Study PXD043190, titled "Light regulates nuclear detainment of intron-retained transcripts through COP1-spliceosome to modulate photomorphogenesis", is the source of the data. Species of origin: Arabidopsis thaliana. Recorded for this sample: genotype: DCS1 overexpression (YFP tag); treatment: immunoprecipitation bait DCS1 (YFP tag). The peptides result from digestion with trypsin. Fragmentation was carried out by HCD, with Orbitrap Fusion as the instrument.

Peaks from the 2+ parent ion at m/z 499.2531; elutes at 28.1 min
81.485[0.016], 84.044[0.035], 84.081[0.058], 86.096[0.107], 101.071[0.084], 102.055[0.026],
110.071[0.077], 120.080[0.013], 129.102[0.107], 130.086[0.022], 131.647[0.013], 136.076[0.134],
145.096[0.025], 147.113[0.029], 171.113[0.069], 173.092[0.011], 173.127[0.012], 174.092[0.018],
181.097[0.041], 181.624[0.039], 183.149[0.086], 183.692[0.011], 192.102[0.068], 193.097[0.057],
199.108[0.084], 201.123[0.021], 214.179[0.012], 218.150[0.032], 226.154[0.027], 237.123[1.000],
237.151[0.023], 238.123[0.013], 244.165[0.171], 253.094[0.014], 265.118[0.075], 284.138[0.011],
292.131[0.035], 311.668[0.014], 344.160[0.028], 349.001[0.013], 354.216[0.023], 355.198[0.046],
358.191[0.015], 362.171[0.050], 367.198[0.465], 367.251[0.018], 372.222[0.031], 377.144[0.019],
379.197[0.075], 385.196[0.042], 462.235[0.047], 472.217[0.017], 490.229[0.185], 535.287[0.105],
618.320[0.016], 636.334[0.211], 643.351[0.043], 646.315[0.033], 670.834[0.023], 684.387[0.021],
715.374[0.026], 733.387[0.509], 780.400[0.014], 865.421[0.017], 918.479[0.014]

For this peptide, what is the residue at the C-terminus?
Residue: lysine (K).

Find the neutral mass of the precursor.
From (m/z − 1.00728) × 2 we get 996.492 Da.

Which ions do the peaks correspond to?
147.113 (y1) | 244.165 (y2) | 372.222 (y3) | 535.287 (y4) | 636.334 (y5) | 733.387 (y6) | 367.198 (y6^2) | 265.118 (b2) | 362.171 (b3) | 129.102 (y1-18) | 130.086 (y1-17) | 226.154 (y2-18) | 354.216 (y3-18) | 355.198 (y3-17) | 618.320 (y5-18) | 715.374 (y6-18) | 358.191 (y6-18^2) | 344.160 (b3-18) | 237.123 (a2) | 171.113 (PT-28 internal) | 181.097 (PT-18 internal) | 199.108 (PT internal) | 292.131 (YQ internal) | 490.229 (PTYQ internal) | 84.044 (imm Q-17) | 84.081 (imm K-17) | 101.071 (imm Q) | 136.076 (imm Y)

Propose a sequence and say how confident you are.
TYPTYQPK (prob. 0.99)

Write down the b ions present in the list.
b2 and b3.

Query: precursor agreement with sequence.
Calc. m/z 499.2531, error 0.0 ppm.

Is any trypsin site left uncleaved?
Missed sites: 0.

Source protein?
Multiple organellar RNA editing factor 9, chloroplastic (MORF9, Q9LPZ1), residues 188 to 195 (other genes whose proteins hold it: 2).